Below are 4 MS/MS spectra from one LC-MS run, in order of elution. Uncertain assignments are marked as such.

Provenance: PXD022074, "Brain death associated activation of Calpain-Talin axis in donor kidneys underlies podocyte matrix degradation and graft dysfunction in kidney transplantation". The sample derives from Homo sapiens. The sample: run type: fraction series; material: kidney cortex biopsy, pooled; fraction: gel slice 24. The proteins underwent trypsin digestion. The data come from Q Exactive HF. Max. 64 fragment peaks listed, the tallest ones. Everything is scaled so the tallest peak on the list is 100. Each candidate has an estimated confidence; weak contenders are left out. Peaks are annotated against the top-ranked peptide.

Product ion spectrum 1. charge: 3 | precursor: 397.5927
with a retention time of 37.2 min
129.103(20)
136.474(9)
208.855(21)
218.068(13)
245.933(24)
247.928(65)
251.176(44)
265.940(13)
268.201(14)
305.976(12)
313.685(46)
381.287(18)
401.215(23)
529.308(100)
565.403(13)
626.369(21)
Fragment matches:
- 529.308: y4
- 626.369: y5
- 313.685: y5 2+
- 268.201: b2
- 381.287: b3
- 565.403: b5
- 129.103: y1-H2O
- 251.176: b2-NH3
Best match: [Delta:H(2)C(2)]-IKIIAPPERK
Reliability: less likely, 35%
Runners-up: anything else (more likely than not, 65%)
Precursor neutral mass: 1189.756 Da

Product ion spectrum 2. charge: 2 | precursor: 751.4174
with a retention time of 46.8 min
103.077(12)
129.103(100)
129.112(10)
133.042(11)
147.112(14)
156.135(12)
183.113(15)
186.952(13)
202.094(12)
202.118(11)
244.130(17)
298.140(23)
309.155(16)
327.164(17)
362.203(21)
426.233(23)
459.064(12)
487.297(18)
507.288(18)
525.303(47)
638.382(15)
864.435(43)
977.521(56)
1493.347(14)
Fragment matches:
- 147.112: y1
- 362.203: y4
- 864.435: y8
- 977.521: y9
- 183.113: b2
- 298.140: b3
- 426.233: b4
- 525.303: b5
- 638.382: b6
- 129.103: y1-H2O
- 507.288: b5-H2O
- 244.130: internal-DK
Best match: [Delta:H(2)C(2)]-VGDKVLLPEYGGTK
Reliability: highly likely, 85%
Runners-up: anything else (less likely, 15%)
Precursor error: +1.0 ppm
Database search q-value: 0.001
Source protein: 10 kDa heat shock protein, mitochondrial (HSPE1, P61604)
Organism: Homo sapiens
Precursor neutral mass: 1500.820 Da

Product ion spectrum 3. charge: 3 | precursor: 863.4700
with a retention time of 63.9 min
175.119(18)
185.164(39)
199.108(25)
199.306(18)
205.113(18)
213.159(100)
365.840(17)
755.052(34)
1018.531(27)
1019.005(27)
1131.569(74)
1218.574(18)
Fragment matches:
- 175.119: y1
- 1218.574: y9
- 1018.531: y17 2+
- 1131.569: y19 2+
- 213.159: b2
- 185.164: a2
Best match: VLLPEYGGTKVVLDDKDYFLFR isolated at M+1
Reliability: about even, 60%
Runners-up: anything else (about even, 40%)
Precursor neutral mass: 2587.388 Da (M+1 peak)

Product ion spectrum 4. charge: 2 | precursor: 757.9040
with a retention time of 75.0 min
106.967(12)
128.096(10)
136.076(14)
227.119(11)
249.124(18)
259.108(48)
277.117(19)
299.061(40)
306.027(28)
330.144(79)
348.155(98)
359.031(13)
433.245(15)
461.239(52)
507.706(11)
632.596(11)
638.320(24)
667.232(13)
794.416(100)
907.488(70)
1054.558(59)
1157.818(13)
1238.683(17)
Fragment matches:
- 638.320: y6
- 794.416: y8
- 907.488: y9
- 1054.558: y10
- 1238.683: y12
- 277.117: b2
- 348.155: b3
- 461.239: b4
- 259.108: b2-H2O
- 330.144: b3-H2O
- 249.124: a2
- 433.245: a4
- 136.076: imm Y
Best match: [Delta:H(2)C(2)]-YSALFLGVAYGATR
Reliability: about even, 40%
Runners-up: anything else (about even, 60%)
Precursor neutral mass: 1513.793 Da